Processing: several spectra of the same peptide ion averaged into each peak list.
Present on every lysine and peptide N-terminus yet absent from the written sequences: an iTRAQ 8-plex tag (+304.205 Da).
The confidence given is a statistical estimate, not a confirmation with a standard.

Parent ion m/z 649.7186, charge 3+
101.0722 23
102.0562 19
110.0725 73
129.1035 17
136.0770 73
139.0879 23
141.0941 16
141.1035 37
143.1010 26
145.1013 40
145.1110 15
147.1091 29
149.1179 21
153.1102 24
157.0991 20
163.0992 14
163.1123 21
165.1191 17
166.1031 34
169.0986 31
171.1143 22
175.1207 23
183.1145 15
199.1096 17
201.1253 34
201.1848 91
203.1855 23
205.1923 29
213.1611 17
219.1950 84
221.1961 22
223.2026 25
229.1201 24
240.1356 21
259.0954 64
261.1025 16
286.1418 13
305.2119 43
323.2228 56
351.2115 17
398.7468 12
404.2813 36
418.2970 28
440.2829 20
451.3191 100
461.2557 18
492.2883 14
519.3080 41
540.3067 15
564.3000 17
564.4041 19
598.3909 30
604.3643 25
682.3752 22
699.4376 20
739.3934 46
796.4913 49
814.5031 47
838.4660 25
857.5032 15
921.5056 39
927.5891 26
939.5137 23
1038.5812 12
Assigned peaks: 451.32 y1 +K, 598.39 y2 +F, 699.44 y3 +T, 796.49 y4 +P, 398.75 y4(2+), 404.28 b1 +V, 519.31 b2 +N[Deamidated], 682.38 b3 +Y, 739.39 b4 +G, 838.47 b5 +V, 939.51 b6 +T, 1038.58 b7 +V, 921.51 b6-18, 136.08 immonium Y, 305.21 cleaved tag
Candidate sequences:
  VN[Deamidated]YGVTVLPTFK, firm
PTMs: deamidation on N2 | Elemental formula: C78[13C]14H147N19[15N]2O24 | Monoisotopic mass: 1946.1338 Da | Explained intensity: 30% | Cleavages seen: 11 of 11 | Source protein: Maltose/maltodextrin-binding periplasmic protein (malE, P0AEX9) | Position in protein: 266-277 | Protein's organism: Escherichia coli

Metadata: The sample comes from Escherichia coli. Fragmented using HCD.